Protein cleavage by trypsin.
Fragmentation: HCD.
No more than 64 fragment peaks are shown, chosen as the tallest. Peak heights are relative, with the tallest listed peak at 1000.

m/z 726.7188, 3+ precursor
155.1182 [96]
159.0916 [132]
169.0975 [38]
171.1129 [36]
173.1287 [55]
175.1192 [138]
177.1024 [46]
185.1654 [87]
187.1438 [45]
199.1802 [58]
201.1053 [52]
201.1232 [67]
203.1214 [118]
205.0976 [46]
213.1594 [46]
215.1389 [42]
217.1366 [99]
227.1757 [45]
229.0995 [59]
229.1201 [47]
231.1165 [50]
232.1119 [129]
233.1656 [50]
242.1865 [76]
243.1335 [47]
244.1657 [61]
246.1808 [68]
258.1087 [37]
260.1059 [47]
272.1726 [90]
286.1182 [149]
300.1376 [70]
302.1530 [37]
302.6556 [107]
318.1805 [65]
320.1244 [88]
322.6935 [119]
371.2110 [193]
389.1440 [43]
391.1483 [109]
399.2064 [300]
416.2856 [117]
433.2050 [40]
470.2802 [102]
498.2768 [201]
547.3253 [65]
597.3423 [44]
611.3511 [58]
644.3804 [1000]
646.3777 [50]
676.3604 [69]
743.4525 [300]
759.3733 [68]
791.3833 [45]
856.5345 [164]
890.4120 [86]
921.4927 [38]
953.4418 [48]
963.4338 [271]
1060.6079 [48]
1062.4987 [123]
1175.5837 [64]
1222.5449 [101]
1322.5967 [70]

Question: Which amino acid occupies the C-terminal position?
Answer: Residue: lysine (K).

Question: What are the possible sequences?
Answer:
1) LKEMEQMLDGFLVPMGLVK (high)

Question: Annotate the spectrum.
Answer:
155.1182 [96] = ?
159.0916 [132] = ?
169.0975 [38] = ?
171.1129 [36] = ?
173.1287 [55] = ?
175.1192 [138] = ?
177.1024 [46] = ?
185.1654 [87] = ?
187.1438 [45] = ?
199.1802 [58] = ?
201.1053 [52] = ?
201.1232 [67] = ?
203.1214 [118] = ?
205.0976 [46] = ?
213.1594 [46] = ?
215.1389 [42] = ?
217.1366 [99] = ?
227.1757 [45] = ?
229.0995 [59] = ?
229.1201 [47] = ?
231.1165 [50] = ?
232.1119 [129] = ?
233.1656 [50] = ?
242.1865 [76] = b2+
243.1335 [47] = ?
244.1657 [61] = ?
246.1808 [68] = y2+
258.1087 [37] = ?
260.1059 [47] = ?
272.1726 [90] = ?
286.1182 [149] = ?
300.1376 [70] = ?
302.1530 [37] = int MGL
302.6556 [107] = ?
318.1805 [65] = int GFL
320.1244 [88] = int DGF
322.6935 [119] = y6++
371.2110 [193] = ?
389.1440 [43] = ?
391.1483 [109] = ?
399.2064 [300] = int PMGL
416.2856 [117] = y4+
433.2050 [40] = int LDGF
470.2802 [102] = ?
498.2768 [201] = int PMGLV
547.3253 [65] = y5+
597.3423 [44] = ?
611.3511 [58] = ?
644.3804 [1000] = y6+
646.3777 [50] = ?
676.3604 [69] = ?
743.4525 [300] = y7+
759.3733 [68] = b6+
791.3833 [45] = ?
856.5345 [164] = y8+
890.4120 [86] = b7+
921.4927 [38] = ?
953.4418 [48] = ?
963.4338 [271] = ?
1060.6079 [48] = y10+
1062.4987 [123] = ?
1175.5837 [64] = ?
1222.5449 [101] = ?
1322.5967 [70] = b11+

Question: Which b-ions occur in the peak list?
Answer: b2, b6, b7 and b11.